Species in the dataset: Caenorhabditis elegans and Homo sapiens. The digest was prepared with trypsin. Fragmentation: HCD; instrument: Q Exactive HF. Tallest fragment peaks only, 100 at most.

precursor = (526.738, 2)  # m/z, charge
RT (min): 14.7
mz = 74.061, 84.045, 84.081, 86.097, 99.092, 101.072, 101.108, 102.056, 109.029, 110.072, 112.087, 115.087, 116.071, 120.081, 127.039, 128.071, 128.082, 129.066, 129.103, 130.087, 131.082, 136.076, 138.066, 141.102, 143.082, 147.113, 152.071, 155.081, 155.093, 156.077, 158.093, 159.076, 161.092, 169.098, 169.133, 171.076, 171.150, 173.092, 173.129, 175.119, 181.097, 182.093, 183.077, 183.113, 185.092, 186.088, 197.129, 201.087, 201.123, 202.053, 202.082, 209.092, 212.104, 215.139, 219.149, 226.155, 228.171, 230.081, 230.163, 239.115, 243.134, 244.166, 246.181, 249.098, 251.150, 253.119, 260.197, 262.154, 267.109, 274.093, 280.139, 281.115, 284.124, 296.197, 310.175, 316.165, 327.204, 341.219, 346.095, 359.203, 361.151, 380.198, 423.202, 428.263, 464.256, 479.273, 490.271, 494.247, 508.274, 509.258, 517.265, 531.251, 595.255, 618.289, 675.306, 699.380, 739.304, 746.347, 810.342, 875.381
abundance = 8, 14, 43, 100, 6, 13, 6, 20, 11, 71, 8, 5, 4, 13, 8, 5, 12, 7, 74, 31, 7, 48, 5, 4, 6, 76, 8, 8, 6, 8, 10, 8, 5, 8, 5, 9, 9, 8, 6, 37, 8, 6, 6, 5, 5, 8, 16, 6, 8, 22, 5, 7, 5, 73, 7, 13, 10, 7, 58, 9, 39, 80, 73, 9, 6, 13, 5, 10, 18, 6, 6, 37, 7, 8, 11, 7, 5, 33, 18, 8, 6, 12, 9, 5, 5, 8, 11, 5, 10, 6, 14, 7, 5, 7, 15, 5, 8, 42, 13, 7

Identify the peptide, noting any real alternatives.
LEAGSGDTM(ox)R
Estimated probability: 98%

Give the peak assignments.
y1 (175.119), y3 (423.202), y5 (595.255), y7 (739.304), y8 (810.342), b2 (243.134), y1-17 (158.093), y3-64 (359.203), y5-64 (531.251), y6-64 (618.289), y7-64 (675.306), y7-18^2 (361.151), y8-64 (746.347), y9-64 (875.381), a2 (215.139), imm(T) (74.061), imm(E-18) (84.045), imm(L/I) (86.097), imm(E) (102.056), imm(R-17) (112.087)

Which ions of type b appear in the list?
b2.

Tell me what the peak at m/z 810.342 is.
The peak at m/z 810.342 belongs to y8, i.e. the last 8 residues (AGSGDTMR), charge 1+.